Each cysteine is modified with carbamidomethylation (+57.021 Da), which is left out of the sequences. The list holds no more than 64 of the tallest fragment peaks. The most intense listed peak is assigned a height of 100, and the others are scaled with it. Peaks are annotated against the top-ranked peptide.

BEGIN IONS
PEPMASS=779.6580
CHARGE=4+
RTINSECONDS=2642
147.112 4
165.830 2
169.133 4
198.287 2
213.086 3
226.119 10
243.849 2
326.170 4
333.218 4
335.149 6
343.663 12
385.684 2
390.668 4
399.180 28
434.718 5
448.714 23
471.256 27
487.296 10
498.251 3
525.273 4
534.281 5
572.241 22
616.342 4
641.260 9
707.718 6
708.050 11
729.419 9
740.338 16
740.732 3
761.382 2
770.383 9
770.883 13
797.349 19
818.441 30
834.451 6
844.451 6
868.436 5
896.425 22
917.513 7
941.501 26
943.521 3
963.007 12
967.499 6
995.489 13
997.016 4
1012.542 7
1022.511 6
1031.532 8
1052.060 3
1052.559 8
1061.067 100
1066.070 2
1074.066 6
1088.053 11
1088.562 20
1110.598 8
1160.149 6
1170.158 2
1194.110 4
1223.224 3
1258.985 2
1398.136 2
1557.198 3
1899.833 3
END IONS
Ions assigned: y1 at 147.112, y4 at 487.296, y5 at 616.342, y6 at 729.419, y7 at 844.451, y8 at 941.501, y8²⁺ at 471.256, y14²⁺ at 834.451, y17²⁺ at 963.007, y18²⁺ at 1012.542, y19²⁺ at 1061.067, y19³⁺ at 707.718, y20²⁺ at 1110.598, y20³⁺ at 740.732, y21²⁺ at 1160.149, b5 at 572.241, b6²⁺ at 335.149, b7 at 797.349, b7²⁺ at 399.180, b8 at 896.425, b8²⁺ at 448.714, b9 at 995.489, b9²⁺ at 498.251, b19²⁺ at 1031.532, b20²⁺ at 1088.053, b22²⁺ at 1194.110, y19-H2O²⁺ at 1052.060, y19-NH3²⁺ at 1052.559, b7-NH3²⁺ at 390.668, b19-H2O²⁺ at 1022.511, a9 at 967.499, int. PD at 213.086, int. QP at 226.119, int. IPD at 326.170, y19³⁺ isotope at 708.050, b20²⁺ isotope at 1088.562
What it could be:
* DRDGQPQVVPVAADQREVTIPDLEPSRK - 99%
Modifications: none
Formula: C132H219N41O46
Mass error: -0.9 ppm
Source protein: Tenascin-X (TNXB, P22105)
Residues: 1613-1640
Protein's organism: Homo sapiens

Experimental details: The sample was sourced from Homo sapiens. Enzymatic digestion was performed using trypsin. Precursor fragmentation: HCD.